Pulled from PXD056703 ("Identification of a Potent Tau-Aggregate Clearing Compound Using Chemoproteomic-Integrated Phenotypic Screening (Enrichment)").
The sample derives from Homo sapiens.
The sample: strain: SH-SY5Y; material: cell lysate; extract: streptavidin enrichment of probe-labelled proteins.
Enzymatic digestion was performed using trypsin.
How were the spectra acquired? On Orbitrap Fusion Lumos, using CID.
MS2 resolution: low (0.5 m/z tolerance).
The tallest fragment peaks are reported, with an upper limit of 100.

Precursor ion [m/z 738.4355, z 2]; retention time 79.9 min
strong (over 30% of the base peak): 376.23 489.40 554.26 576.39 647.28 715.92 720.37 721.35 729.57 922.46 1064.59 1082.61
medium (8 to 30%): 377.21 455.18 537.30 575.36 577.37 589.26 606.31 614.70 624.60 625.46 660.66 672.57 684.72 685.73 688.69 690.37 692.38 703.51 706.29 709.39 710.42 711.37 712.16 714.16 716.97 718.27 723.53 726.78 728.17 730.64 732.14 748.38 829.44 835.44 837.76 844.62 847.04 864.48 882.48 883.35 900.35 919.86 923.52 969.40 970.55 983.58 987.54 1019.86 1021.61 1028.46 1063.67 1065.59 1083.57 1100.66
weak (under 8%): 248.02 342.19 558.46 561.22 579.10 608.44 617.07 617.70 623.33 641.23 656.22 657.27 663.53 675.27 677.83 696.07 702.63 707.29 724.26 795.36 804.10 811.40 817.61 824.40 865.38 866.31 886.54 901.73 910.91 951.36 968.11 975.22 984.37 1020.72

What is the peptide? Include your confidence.
NLNLVSSTASIK[+229.1629] (99%)

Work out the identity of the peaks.
342.19 b3
376.23 y1
377.21 y1+i
455.18 b4
489.40 y2
537.30 b5-NH3
554.26 b5
576.39 y3
577.37 y3+i
623.33 b6-H2O
641.23 b6
647.28 y4
710.42 b7-H2O
729.57 p-H2O^2
748.38 y5
811.40 b8-H2O
829.44 b8
835.44 y6
882.48 b9-H2O
883.35 b9-H2O+i
900.35 b9
922.46 y7
923.52 y7+i
969.40 b10-H2O
987.54 b10
1021.61 y8
1082.61 b11-H2O
1100.66 b11

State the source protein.
Rho GTPase-activating protein 35 (ARHGAP35, Q9NRY4), residues 764 to 775.